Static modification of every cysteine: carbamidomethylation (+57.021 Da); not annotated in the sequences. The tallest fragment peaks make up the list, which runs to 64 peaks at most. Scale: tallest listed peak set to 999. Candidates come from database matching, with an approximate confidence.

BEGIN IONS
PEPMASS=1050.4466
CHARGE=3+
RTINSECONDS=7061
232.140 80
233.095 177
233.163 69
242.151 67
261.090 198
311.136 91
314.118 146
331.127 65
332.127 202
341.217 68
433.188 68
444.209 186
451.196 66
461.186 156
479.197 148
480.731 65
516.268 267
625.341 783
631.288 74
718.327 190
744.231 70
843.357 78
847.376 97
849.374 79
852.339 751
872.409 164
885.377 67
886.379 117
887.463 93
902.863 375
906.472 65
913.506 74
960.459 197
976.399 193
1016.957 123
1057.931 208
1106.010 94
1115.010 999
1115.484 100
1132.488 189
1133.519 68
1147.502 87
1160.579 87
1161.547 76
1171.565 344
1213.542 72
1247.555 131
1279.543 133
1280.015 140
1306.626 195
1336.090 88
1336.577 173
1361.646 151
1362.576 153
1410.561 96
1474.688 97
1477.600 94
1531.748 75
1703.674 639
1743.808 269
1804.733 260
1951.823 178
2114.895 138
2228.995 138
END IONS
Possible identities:
#1 EMAFIDNTLYFTPEDDDGDLESDHFGR	0.99
Modified residues: none
Formula: C137H193N33O51S
Theoretical neutral mass: 3148.3244 Da
Error: -2.0 ppm
Share of listed intensity explained: 51%
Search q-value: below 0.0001
Protein match: Interleukin-18 (Il18, G3H2H9)
Location: 16-42
Residues the ladder does not order: E1-M2, D6-L9, P13-E14, G18-D19, H24-F25, G26-R27
Explained peaks: y2 (232.140); y4 (516.268); y5 (631.288); y6 (718.327); y7 (847.376); y8 (960.459); y8++ (480.731); y10 (1132.488); y12 (1362.576); y13 (1477.600); y15 (1703.674); y15++ (852.339); y16 (1804.733); y16++ (902.863); y17 (1951.823); y17++ (976.399); y18 (2114.895); y18++ (1057.931); y22++ (1279.543); y23++ (1336.090); b2 (261.090); b3 (332.127); b4 (479.197); y10-NH3 (1115.484); b3-H2O (314.118); b4-H2O (461.186); a2 (233.095); int. DNT (331.127); int. IDNT (444.209)

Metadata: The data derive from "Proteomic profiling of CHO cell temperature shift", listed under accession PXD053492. The analysed material came from Cricetulus griseus. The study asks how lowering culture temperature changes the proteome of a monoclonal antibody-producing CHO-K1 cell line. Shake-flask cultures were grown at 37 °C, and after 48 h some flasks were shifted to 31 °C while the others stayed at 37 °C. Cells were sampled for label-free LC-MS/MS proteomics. Recorded for this sample: strain: CHO-K1 (monoclonal antibody producing); material: cells; medium: SFM-II; treatment: temperature shift to 31 °C. Proteins were subjected to digestion with trypsin. The peptide ions were fragmented by HCD; the mass spectrometer was Orbitrap Eclipse.